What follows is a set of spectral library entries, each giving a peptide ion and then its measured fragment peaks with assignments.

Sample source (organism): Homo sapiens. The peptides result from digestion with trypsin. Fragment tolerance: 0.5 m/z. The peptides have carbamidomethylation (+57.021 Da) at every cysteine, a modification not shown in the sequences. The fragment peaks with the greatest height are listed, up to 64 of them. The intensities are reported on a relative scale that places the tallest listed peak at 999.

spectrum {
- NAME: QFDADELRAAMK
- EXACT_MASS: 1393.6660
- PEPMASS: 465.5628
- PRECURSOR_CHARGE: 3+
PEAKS
973.5, 115
858.4, 97
842.3, 130
830.4, 108
717.3, 129
689.4, 144 "y6+"
688.3, 102
633.7, 137 "y11++"
624.5, 148
616.2, 109
615.7, 97
602.2, 113
561.4, 132
560.7, 343
560.2, 425 "y10++"
559.2, 184
551.1, 150
550.7, 238
550.2, 390 "b10-H2O++"
536.6, 105
536.1, 129
514.6, 240
503.3, 225
502.7, 434 "y9++"
467.7, 150
460.2, 125
459.9, 282 "prec-H2O+++"
459.5, 436
448.2, 158
420.2, 118 "y4+"
410.1, 178
409.7, 182 "y7++"
374.1, 194 "b3-NH3+ or y10+++"
345.2, 197
278.1, 178 "y2+"
263.1, 92
259.1, 254 "b2-NH3+"
258.1, 127 "b2-H2O+"
248.1, 161 "a2+"
245.1, 131
235.1, 156
232.1, 121
231.1, 999
230.1, 227
219.1, 133
217.0, 151
215.1, 104
213.2, 109
203.1, 118
199.1, 91
187.1, 263
186.1, 117
185.1, 231
175.2, 189
173.1, 107
171.1, 92
159.0, 248
157.1, 93
147.1, 468 "y1+"
143.1, 98
136.0, 219
130.1, 449
129.1, 650 "y1-H2O+"
120.0, 736 "F immonium"
}
Estimated confidence: near certain, 99%